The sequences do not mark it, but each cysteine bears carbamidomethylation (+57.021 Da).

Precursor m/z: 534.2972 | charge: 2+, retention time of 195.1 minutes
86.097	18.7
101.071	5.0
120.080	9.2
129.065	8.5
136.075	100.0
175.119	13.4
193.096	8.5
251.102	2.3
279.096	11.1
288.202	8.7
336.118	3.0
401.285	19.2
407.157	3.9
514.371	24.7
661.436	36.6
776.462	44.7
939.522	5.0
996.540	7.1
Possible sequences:
1. AGYDFLLLR	firm
Mods: none
Molecular formula: C51H78N12O13
Calculated mass: 1066.5811 Da
Mass error: -1.2 ppm
Protein match: Poly(A) polymerase I (pcnB, Q88DX1)
Location: 392-400
Precursor neutral mass: 1066.580 Da
Residues whose order the peaks leave open: none
Assigned peaks:
136.08 → imm(Y)
776.46 → y6
661.44 → y5
514.37 → y4
401.29 → y3
86.10 → imm(L/I)
175.12 → y1
279.10 → internal YD
120.08 → imm(F)
288.20 → y2
129.07 → b2
996.54 → y8
939.52 → y7
101.07 → a2
407.16 → b4
336.12 → internal GYD
251.10 → internal YD-28

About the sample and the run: Organism(s): Pseudomonas putida KT2440. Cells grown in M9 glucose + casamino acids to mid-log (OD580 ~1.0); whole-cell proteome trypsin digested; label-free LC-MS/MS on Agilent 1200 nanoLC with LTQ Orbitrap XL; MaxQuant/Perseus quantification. Sample details: strain: PaW85 (KT2440 isogenic); material: whole cells; genotype: rluA deletion; medium: M9 glucose + casamino acids; time: mid-log phase. The protease used was trypsin. Data were collected on LTQ Orbitrap XL.